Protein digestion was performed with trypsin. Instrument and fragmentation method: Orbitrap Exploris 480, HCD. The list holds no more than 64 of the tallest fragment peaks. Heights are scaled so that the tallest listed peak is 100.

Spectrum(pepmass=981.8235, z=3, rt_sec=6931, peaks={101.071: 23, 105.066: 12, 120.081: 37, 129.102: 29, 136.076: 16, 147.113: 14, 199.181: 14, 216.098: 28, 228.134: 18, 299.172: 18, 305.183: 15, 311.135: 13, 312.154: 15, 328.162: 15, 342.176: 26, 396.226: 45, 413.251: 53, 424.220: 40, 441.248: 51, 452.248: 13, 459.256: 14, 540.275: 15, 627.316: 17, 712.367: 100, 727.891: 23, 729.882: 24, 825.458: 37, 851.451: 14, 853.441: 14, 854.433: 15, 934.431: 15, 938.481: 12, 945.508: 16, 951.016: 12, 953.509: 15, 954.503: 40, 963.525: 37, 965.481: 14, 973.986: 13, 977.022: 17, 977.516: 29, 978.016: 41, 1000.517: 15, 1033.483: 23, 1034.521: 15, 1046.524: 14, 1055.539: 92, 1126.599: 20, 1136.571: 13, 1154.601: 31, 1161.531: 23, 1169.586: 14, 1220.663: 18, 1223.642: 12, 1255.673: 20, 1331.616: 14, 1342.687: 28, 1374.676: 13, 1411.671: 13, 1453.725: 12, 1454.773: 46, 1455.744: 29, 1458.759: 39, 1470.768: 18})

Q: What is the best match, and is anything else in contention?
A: {"GLNGVPDVVEC[+57.0215]SFVQSTVTELPYFASK": "98%"}

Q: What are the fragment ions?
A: 101.071 is Q immonium; 120.081 is F immonium; 129.102 is y1-H2O; 136.076 is Y immonium; 147.113 is y1; 305.183 is y3; 312.154 is int. VPD; 342.176 is b4; 413.251 is a5; 424.220 is b5-NH3; 441.248 is b5; 452.248 is y4; 712.367 is y6; 825.458 is y7; 851.451 is b9; 954.503 is y8; 1055.539 is y9; 1154.601 is y10; 1255.673 is y11; 1342.687 is y12; 1453.725 is y13-NH3; 1470.768 is y13

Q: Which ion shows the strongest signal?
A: For m/z 712.367, the assignment is y6: the last 6 residues (PYFASK), charge 1+.

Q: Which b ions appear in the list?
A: b4, b5 and b9.

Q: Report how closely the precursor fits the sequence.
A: Compared with the calculated m/z (981.8197), the error amounts to +3.9 ppm.